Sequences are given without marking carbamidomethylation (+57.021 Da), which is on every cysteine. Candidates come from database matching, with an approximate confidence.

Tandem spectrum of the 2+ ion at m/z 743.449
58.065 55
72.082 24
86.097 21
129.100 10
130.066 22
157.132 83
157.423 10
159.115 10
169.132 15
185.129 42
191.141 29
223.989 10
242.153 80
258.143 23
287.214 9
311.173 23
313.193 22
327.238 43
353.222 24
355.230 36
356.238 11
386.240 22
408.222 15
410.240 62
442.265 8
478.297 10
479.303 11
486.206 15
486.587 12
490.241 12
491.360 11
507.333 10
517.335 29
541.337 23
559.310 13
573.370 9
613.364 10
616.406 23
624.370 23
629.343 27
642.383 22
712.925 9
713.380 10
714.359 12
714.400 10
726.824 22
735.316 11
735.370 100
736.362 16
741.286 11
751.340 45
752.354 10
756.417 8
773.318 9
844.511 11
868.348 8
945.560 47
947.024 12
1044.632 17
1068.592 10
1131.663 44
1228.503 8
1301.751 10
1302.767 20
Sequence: IAKDLTTILTQLR
Est. probability: 85%
PTMs: none; Formula: C66H120N18O20; Calculated monoisotopic mass: 1484.8926 Da; Backbone bonds with an ion: 3 of 12; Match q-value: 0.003; Protein: Spectrin repeat containing nuclear envelope protein 1 (SYNE1, F6RHE9); Organism: Equus caballus
Marked peaks:
945.560,y8
185.129,b2
541.337,b5
642.383,b6
613.364,y5-NH3
410.240,b4-H2O
624.370,b6-H2O
157.132,a2
86.097,immonium L/I

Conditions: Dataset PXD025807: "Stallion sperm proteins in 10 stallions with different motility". Material from Equus caballus was analysed. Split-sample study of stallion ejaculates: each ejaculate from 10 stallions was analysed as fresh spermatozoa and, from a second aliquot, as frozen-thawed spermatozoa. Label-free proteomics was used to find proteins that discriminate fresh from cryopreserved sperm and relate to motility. Proteins were subjected to digestion with trypsin. Frag. method: CID.